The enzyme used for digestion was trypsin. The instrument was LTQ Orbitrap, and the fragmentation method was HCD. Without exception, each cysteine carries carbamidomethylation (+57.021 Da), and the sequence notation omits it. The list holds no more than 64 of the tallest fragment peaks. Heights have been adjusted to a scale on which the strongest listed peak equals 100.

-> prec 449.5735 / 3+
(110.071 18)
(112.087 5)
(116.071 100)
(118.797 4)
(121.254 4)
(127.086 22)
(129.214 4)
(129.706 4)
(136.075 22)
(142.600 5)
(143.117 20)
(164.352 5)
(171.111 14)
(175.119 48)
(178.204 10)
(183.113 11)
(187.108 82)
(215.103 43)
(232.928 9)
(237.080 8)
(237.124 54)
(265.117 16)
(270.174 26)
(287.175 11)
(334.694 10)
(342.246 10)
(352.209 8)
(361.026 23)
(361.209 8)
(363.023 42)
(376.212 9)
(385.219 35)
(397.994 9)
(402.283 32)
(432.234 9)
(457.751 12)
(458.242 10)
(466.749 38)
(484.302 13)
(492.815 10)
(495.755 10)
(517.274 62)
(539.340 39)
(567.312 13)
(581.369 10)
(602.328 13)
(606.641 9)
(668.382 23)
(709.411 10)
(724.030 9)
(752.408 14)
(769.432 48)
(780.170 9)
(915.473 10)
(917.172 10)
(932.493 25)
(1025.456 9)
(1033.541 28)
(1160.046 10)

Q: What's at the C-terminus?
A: It is arginine (R).

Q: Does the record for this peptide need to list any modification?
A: The answer is yes: dimethylation on the N-terminus and dimethylation on K10.

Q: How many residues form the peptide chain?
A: Residues: 11.

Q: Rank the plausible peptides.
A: [Dimethyl]-DAVTYTEHAK[Dimethyl]R (probable, 90%)

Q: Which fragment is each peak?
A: a(1) at 116.071; a(2) at 187.108; y(8)++ at 517.274; int TY-CO at 237.124; y(6) at 769.432; y(1) at 175.119; b(2) at 215.103; y(4) at 539.340; y(7)++ at 466.749; y(6)++ at 385.219; y(3) at 402.283; y(8) at 1033.541; y(4)++ at 270.174; y(7) at 932.493; y(5) at 668.382; Y immonium at 136.075; int AV-CO at 143.117; H immonium at 110.071; int TY at 265.117; int AV at 171.111; y(6)-NH3 at 752.408; y(10)++ at 602.328; y(7)-H2O++ at 457.751; y(7)-NH3++ at 458.242; y(7)-NH3 at 915.473; y(5)++ at 334.694; y(6)-H2O++ at 376.212; R-NH3 immonium at 112.087

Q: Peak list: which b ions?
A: b2.

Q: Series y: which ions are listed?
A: y1, y3, y4, y5, y6, y7, y8 and y10.

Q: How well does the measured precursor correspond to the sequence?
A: The expected m/z is 449.5736, making the error -0.3 ppm.